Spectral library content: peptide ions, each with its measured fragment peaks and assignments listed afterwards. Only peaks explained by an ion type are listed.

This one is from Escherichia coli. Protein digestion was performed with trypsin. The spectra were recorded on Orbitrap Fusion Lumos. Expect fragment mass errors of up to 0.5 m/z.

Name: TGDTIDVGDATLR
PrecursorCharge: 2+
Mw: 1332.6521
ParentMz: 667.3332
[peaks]
<p m="157.13" h="214"/> <y1-H2O>
<p m="158.08" h="216"/> <y1-NH3>
<p m="159.07" h="388"/> <b2>
<p m="175.12" h="826"/> <y1>
<p m="246.10" h="335"/> <a3>
<p m="256.12" h="223"/> <b3-H2O>
<p m="274.10" h="518"/> <b3>
<p m="357.17" h="405"/> <b4-H2O>
<p m="372.23" h="295"/> <y3-NH3>
<p m="375.20" h="409"/> <b4>
<p m="389.18" h="213"/> <y3>
<p m="460.27" h="979"/> <y4>
<p m="461.25" h="258"/> <y4 13C>
<p m="632.26" h="641"/> <y6>
<p m="633.22" h="184"/> <y6 13C>
<p m="731.39" h="807"/> <y7>
<p m="732.36" h="259"/> <y7 13C>
<p m="846.41" h="999"/> <y8>
<p m="847.42" h="277"/> <y8 13C>
<p m="959.51" h="302"/> <y9>
<p m="960.39" h="186"/> <y9 13C>
Reliability: 0.99

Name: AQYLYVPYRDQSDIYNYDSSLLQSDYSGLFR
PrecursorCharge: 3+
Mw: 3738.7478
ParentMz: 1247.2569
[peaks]
<p m="175.14" h="324"/> <y1>
<p m="200.10" h="707"/> <b2>
<p m="363.16" h="517"/> <b3>
<p m="364.13" h="122"/> <b3 13C>
<p m="417.22" h="214"/> <y3-H2O>
<p m="435.19" h="96"/> <y3>
<p m="458.16" h="92"/> <b4-H2O>
<p m="476.21" h="151"/> <b4>
<p m="492.18" h="138"/> <y4>
<p m="579.22" h="125"/> <y5>
<p m="742.33" h="999"/> <y6>
<p m="857.36" h="167"/> <y7>
<p m="944.37" h="295"/> <y8>
<p m="945.42" h="195"/> <y8 13C>
<p m="1055.41" h="108"/> <y9-NH3>
<p m="1072.43" h="290"/> <y9>
<p m="1073.34" h="215"/> <y9 13C>
<p m="1185.54" h="303"/> <y10>
<p m="1186.51" h="240"/> <y10 13C>
<p m="1298.61" h="162"/> <y11>
<p m="1472.66" h="243"/> <y13>
<p m="1473.71" h="165"/> <y13 13C>
<p m="1587.64" h="97"/> <y14>
<p m="1599.62" h="227"/> <b13>
<p m="1600.68" h="266"/> <b13 13C>
Reliability: 0.99

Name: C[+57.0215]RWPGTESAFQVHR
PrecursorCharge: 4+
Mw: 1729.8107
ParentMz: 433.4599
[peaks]
<p m="158.06" h="215"/> <y1-NH3>
<p m="159.05" h="304"/> <immonium W>
<p m="175.12" h="999"/> <y1>
<p m="312.18" h="336"/> <y2>
<p m="317.15" h="524"/> <b2>
<p m="411.22" h="286"/> <y3>
<p m="444.34" h="185"/> <b7^2>
<p m="503.20" h="359"/> <b3>
<p m="539.23" h="162"/> <y4>
<p m="657.27" h="153"/> <b5>
<p m="686.44" h="161"/> <y5>
Reliability: 0.99